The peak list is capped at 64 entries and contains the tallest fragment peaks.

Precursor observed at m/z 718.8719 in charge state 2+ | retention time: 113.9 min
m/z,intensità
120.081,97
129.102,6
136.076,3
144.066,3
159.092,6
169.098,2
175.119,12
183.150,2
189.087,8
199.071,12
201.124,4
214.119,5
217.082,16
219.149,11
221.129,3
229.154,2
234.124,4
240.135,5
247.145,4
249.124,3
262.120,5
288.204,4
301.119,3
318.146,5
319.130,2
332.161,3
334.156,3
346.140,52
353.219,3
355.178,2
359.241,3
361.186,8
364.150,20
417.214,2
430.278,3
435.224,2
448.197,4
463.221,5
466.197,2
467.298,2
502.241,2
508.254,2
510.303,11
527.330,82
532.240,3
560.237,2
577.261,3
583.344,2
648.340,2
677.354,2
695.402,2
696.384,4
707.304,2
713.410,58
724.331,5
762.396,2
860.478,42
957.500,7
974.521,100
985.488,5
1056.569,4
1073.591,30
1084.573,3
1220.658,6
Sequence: DTFVNFWPAALR
ID confidence: firm
Molecular formula: C69H97N17O17 | Monoisotopic mass: 1435.7248 Da | Matched intensity: 92% | Backbone bonds with an ion: 10 of 11 | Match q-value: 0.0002 | Measured neutral mass: 1435.729 Da | Stretches of unproven order: D1-T2
Assigned peaks: Imm-F (120.08), Imm-W (159.09), int(PA) (169.10), y1 (175.12), a2 (189.09), b2-H2O (199.07), int(VN) (214.12), b2 (217.08), int(FV-CO) (219.15), int(TF-CO) (221.13), int(NF-CO) (234.12), int(PAA) (240.14), int(FV) (247.15), int(TF) (249.12), int(NF) (262.12), y2 (288.20), int(FW) (334.16), b3-H2O (346.14), int(PAAL) (353.22), int(WPA) (355.18), y3 (359.24), int(FVN) (361.19), b3 (364.15), y4 (430.28), a4 (435.22), int(NFW) (448.20), b4 (463.22), int(FVNF) (508.25), y5-NH3 (510.30), y5 (527.33), b5-NH3 (560.24), b5 (577.26), y6-NH3 (696.38), b6-NH3 (707.30), y6 (713.41), b6 (724.33), y7 (860.48), y8-NH3 (957.50), y8 (974.52), y9-NH3 (1056.57), y9 (1073.59), y10 (1220.66)

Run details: Enzyme used for proteolysis: Asp-N. Peptides were fragmented with HCD and the spectra were recorded on Orbitrap Exploris 480.